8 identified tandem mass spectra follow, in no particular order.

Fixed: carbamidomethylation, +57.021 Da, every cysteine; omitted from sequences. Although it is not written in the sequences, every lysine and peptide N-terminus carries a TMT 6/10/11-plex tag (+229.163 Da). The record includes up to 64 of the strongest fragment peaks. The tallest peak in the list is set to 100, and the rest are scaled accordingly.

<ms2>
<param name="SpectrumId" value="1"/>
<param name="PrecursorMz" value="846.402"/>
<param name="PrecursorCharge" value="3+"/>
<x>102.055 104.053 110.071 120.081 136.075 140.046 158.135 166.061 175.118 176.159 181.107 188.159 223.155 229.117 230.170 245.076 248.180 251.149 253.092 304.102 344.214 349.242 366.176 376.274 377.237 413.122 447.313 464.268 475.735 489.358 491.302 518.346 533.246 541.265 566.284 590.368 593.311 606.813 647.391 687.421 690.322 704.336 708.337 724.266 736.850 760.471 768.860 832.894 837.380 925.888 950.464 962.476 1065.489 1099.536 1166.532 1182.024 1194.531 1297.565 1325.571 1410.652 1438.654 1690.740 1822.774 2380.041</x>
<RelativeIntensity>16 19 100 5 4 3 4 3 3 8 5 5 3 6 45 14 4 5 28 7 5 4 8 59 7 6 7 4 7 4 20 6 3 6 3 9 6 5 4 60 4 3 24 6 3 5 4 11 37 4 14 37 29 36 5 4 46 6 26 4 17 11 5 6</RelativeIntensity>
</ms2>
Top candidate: FSEDEIDEMLHDCPVDK
Reliability: 99%
Alternative assignments: -
Elemental formula: C103[13C]8H171N23[15N]2O38S2 | Theoretical neutral mass: 2536.1867 Da | Backbone bonds with an ion: 16 of 16 | Source protein: EF-hand domain-containing protein (NEMVEDRAFT_v1g163008, A7RUX1) | Residues: 134-150 | Precursor neutral mass: 2536.184 Da
Matched peaks:
102.055  imm. E
104.053  imm. M
110.071  imm. H
120.081  imm. F
223.155  int. LH-CO
229.117  int. ID
230.170  tag ion
245.076  int. ED
251.149  int. LH
253.092  int. HD
344.214  y4++
349.242  a1
366.176  int. LHD
376.274  y1
377.237  b1
413.122  int. HDC
464.268  b2
491.302  y2
541.265  y7-H2O++
590.368  y3
593.311  b3
606.813  y8++
687.421  y4
690.322  b4-H2O
708.337  b4
736.850  y10++
837.380  b5
925.888  b13++
950.464  b6
962.476  y6
1065.489  b7
1099.536  y7
1166.532  a8
1194.531  b8
1325.571  b9
1410.652  a10
1438.654  b10
1690.740  b12

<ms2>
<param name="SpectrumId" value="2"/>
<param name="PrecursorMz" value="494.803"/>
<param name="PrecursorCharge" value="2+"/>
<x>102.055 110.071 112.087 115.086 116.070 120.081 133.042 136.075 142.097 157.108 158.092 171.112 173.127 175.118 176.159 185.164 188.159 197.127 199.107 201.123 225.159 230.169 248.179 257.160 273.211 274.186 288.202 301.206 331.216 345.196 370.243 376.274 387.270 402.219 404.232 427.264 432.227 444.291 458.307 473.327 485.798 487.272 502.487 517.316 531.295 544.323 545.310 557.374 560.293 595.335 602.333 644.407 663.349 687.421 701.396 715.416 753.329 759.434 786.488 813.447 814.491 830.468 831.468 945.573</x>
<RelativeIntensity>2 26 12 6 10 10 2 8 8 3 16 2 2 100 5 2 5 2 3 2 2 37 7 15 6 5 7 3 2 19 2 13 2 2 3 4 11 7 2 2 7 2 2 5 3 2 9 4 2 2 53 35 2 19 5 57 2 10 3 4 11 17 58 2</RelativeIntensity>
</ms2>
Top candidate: DSIGLVR
Reliability: 99%
Alternative assignments: -
Elemental formula: C40[13C]4H78N11[15N]O13 | Theoretical neutral mass: 987.5916 Da | Backbone bonds with an ion: 6 of 6 | Source protein: Solute carrier family 40 member (NEMVEDRAFT_v1g97531, A7RY83) | Residues: 334-340 | Precursor neutral mass: 987.591 Da
Matched peaks:
112.087  imm. R-NH3
157.108  y1-H2O
158.092  y1-NH3
171.112  int. IG
173.127  int. SI-CO
175.118  y1
201.123  int. SI
230.169  tag ion
257.160  y2-NH3
274.186  y2
345.196  b1
370.243  y3-NH3
387.270  y3
404.232  a2
427.264  y4-NH3
432.227  b2
444.291  y4
485.798  p-H2O++
517.316  a3
545.310  b3
557.374  y5
602.333  b4
644.407  y6
687.421  a5
715.416  b5
786.488  a6
814.491  b6

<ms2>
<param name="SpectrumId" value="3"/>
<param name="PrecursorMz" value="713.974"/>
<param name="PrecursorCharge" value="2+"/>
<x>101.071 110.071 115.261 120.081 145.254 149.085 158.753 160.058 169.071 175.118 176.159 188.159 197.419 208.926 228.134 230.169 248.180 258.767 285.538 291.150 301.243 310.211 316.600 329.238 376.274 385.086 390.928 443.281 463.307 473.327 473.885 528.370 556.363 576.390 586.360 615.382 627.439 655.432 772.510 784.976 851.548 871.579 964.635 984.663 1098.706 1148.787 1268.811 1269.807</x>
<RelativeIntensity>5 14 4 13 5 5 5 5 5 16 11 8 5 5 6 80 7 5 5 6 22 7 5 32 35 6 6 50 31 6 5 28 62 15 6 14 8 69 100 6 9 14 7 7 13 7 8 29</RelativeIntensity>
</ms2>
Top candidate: VNIVPVISK
Reliability: 99%
Alternative assignments: -
Elemental formula: C61[13C]8H121N13[15N]2O16 | Theoretical neutral mass: 1425.9325 Da | Backbone bonds with an ion: 7 of 8 | Source protein: Septin (NEMVEDRAFT_v1g172695, A7SP25) | Residues: 162-170 | Precursor neutral mass: 1425.933 Da
Matched peaks:
228.134  int. NI
230.169  tag ion
301.243  a1
310.211  int. IVP
329.238  b1
376.274  y1
443.281  b2
463.307  y2
528.370  a3
556.363  b3
576.390  y3
627.439  a4
655.432  b4
772.510  y5
851.548  b6
871.579  y6
964.635  b7
984.663  y7
1098.706  y8

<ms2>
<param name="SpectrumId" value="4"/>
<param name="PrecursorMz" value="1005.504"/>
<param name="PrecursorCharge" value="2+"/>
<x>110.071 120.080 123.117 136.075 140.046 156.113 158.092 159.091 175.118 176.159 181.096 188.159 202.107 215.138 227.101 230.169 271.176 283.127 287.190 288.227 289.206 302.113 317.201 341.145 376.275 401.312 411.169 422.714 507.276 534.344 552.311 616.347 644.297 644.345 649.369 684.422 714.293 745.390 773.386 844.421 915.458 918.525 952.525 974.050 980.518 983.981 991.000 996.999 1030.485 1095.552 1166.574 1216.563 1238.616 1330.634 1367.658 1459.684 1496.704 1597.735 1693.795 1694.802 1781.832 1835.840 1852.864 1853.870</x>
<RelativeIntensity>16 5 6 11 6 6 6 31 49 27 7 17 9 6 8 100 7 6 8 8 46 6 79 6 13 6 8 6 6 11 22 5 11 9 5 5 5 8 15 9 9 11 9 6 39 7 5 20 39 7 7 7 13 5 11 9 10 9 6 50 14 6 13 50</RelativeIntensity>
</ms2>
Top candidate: SPTEEAADWIEYTLR
Reliability: 99%
Alternative assignments: -
Elemental formula: C87[13C]4H137N20[15N]O30 | Theoretical neutral mass: 2008.9945 Da | Backbone bonds with an ion: 9 of 14 | Precursor neutral mass: 2008.993 Da
Matched peaks:
136.075  imm. Y
158.092  y1-NH3
159.091  imm. W
175.118  y1
215.138  int. TL
230.169  tag ion
271.176  y2-NH3
289.206  a1
302.113  int. DW
317.201  b1
552.311  y4
616.347  a4
644.345  b4
745.390  a5
773.386  b5
844.421  b6
915.458  b7
980.518  y7
996.999  p-NH3++
1030.485  b8
1095.552  y8
1166.574  y9
1216.563  b9
1693.795  y14

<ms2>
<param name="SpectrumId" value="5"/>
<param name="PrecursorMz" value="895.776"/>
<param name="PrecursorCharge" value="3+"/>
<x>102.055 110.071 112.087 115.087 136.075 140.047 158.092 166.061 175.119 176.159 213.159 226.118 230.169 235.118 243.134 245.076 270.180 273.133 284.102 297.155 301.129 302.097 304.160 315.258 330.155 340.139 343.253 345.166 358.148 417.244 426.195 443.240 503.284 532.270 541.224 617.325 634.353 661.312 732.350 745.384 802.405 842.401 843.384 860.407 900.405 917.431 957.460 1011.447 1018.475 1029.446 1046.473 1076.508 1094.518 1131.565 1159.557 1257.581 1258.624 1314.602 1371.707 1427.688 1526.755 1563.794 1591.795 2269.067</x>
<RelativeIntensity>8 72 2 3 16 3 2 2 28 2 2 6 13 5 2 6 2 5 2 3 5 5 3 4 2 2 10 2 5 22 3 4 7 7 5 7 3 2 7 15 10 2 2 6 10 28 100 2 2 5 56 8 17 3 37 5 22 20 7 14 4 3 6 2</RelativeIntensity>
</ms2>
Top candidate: ICNQGDELVLGYHPQAEDIER
Reliability: 99%
Alternative assignments: -
Elemental formula: C112[13C]4H182N31[15N]O39S | Theoretical neutral mass: 2684.3067 Da | Backbone bonds with an ion: 20 of 20 | Source protein: Spectrin beta chain (NEMVEDRAFT_v1g165235, A7S1C0) | Residues: 1525-1545 | Precursor neutral mass: 2684.306 Da
Matched peaks:
102.055  imm. E
110.071  imm. H
112.087  imm. R-NH3
136.075  imm. Y
158.092  y1-NH3
175.119  y1
213.159  int. LV
226.118  int. PQ
230.169  tag ion
235.118  int. HP
243.134  int. EL
245.076  int. DE
270.180  int. VLG
273.133  int. YH-CO
297.155  int. PQA
301.129  int. YH
302.097  int. GDE
304.160  y2
315.258  a1
343.253  b1
358.148  int. GYH
417.244  y3
426.195  int. PQAE
503.284  b2
532.270  y4
541.224  int. PQAED
617.325  b3
661.312  y5
732.350  y6
745.384  b4
802.405  b5
842.401  y7-H2O
843.384  y7-NH3
860.407  y7
900.405  b6-NH3
917.431  b6
957.460  y8
1018.475  a7
1029.446  b7-NH3
1046.473  b7
1076.508  y9-H2O
1094.518  y9
1131.565  a8
1159.557  b8
1257.581  y10
1258.624  b9
1314.602  y11
1371.707  b10
1427.688  y12
1526.755  y13
1563.794  a12
1591.795  b12
2269.067  b18

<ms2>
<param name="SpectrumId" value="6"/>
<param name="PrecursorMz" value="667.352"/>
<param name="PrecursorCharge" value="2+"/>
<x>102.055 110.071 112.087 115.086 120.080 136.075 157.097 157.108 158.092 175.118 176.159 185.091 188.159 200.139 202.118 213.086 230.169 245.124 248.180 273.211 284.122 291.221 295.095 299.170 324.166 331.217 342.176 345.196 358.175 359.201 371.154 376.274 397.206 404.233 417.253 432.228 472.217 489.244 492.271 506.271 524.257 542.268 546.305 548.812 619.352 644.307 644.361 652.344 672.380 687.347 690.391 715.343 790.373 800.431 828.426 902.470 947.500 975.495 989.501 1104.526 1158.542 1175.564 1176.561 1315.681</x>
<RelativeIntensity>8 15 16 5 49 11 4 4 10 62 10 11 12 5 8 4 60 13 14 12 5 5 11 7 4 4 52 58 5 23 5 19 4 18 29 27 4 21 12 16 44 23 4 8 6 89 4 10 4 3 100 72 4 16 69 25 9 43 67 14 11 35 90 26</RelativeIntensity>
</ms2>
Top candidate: DSPDAIFPSR
Reliability: 99%
Alternative assignments: -
Elemental formula: C56[13C]4H93N14[15N]O19 | Theoretical neutral mass: 1332.6877 Da | Backbone bonds with an ion: 7 of 9 | Precursor neutral mass: 1332.689 Da
Matched peaks:
112.087  imm. R-NH3
120.080  imm. F
157.097  int. SP-CO
157.108  y1-H2O
158.092  y1-NH3
175.118  y1
185.091  int. SP
213.086  int. PD
230.169  tag ion
245.124  y2-NH3
284.122  int. PDA
342.176  y3-NH3
345.196  b1
359.201  y3
371.154  int. SPDA
397.206  int. PDAI
404.233  a2
432.228  b2
489.244  y4-NH3
506.271  y4
619.352  y5
644.307  b4
672.380  y6-H2O
687.347  a5
690.391  y6
715.343  b5
800.431  a6
828.426  b6
902.470  y8
947.500  a7
975.495  b7
989.501  y9

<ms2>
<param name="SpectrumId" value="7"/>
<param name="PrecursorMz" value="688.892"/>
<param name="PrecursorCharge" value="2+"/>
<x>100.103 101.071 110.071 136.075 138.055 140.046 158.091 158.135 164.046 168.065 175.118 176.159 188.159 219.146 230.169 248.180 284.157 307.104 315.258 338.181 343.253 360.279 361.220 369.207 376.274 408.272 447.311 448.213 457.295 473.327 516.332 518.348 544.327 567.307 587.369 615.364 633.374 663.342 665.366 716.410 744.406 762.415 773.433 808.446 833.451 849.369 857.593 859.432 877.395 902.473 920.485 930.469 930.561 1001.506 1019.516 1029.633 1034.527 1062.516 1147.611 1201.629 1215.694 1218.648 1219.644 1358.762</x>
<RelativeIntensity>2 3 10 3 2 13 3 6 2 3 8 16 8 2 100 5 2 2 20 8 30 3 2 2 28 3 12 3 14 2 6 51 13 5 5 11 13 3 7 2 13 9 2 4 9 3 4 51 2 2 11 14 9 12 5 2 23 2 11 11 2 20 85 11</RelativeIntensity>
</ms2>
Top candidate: LNSAEDAAK
Reliability: 99%
Alternative assignments: -
Elemental formula: C53[13C]8H103N13[15N]2O20 | Theoretical neutral mass: 1375.7713 Da | Backbone bonds with an ion: 8 of 8 | Source protein: Ran GTPase-activating protein 1 (NEMVEDRAFT_v1g218953, A7SXB3) | Residues: 35-43 | Precursor neutral mass: 1375.769 Da
Matched peaks:
230.169  tag ion
315.258  a1
343.253  b1
376.274  y1
447.311  y2
457.295  b2
516.332  a3
518.348  y3
544.327  b3
587.369  a4
615.364  b4
633.374  y4
716.410  a5
744.406  b5
762.415  y5
833.451  y6
859.432  b6
902.473  y7-H2O
920.485  y7
930.469  b7
1001.506  b8
1034.527  y8

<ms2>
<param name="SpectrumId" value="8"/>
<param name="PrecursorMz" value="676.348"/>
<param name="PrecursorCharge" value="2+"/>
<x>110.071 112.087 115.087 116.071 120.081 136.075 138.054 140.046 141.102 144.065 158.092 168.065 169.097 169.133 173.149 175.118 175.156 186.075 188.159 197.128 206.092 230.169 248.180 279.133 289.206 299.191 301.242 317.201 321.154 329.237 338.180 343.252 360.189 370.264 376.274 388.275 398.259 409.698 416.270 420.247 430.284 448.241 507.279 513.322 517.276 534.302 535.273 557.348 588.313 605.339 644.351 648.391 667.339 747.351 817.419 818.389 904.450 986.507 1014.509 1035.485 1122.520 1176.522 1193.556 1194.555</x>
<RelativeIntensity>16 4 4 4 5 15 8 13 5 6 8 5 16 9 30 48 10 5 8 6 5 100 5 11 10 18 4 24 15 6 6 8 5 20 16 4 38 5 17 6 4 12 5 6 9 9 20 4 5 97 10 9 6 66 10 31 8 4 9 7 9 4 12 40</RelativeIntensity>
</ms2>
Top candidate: SMSPDAPVYR
Reliability: 99%
Alternative assignments: -
Elemental formula: C56[13C]4H95N14[15N]O18S | Theoretical neutral mass: 1350.6805 Da | Backbone bonds with an ion: 7 of 9 | Source protein: Uncharacterized protein (NEMVEDRAFT_v1g199910, A7RNY7) | Residues: 287-296 | Precursor neutral mass: 1350.681 Da
Matched peaks:
112.087  imm. R-NH3
136.075  imm. Y
141.102  int. AP-CO
158.092  y1-NH3
169.097  int. AP
169.133  int. PV-CO
175.118  y1
197.128  int. PV
230.169  tag ion
289.206  a1
317.201  b1
321.154  y2-NH3
338.180  y2
360.189  int. PVY
420.247  a2
448.241  b2
507.279  a3
517.276  y4-NH3
534.302  y4
535.273  b3
588.313  y5-NH3
605.339  y5
667.339  p-H2O++
747.351  b5
817.419  y7
818.389  b6
904.450  y8
1014.509  b8
1035.485  y9

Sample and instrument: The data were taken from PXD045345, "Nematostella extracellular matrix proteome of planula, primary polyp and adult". Source species: Nematostella vectensis. Cleavage enzyme: trypsin. Instrument | Q Exactive.